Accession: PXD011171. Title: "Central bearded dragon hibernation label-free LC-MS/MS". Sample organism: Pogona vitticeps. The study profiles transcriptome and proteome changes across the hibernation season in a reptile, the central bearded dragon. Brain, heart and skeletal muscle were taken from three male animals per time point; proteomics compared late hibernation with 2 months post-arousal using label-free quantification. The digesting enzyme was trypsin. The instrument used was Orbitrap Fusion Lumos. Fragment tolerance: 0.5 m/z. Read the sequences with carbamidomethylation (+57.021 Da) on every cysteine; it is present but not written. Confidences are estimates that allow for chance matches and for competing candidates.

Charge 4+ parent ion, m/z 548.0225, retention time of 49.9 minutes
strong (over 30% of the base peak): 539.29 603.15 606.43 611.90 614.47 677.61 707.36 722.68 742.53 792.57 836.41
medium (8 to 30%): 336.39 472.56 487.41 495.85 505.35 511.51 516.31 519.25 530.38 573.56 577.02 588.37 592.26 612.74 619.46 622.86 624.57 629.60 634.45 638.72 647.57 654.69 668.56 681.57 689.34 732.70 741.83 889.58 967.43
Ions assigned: 614.47 -> y6, 742.53 -> y7, 889.58 -> y8, 495.85 -> y9(2+), 611.90 -> y11(2+), 677.61 -> y12(2+), 741.83 -> y13(2+), 792.57 -> y14(2+), 505.35 -> b5, 606.43 -> b6, 707.36 -> b7, 836.41 -> b8, 967.43 -> b9, 668.56 -> y12-18(2+), 588.37 -> b6-18, 689.34 -> b7-18
Suggested sequence: RSSSSTTEMMTTFKPALSAR (99%)
PTMs: none
Molecular formula: C90H153N27O32S2
Share of listed intensity explained: 55%
Backbone bonds with an ion: 9 of 19
Taxon: Pogona vitticeps
Measured neutral mass: 2188.061 Da
Residues the ladder does not order: R1-S5, M10-T11, P15-R20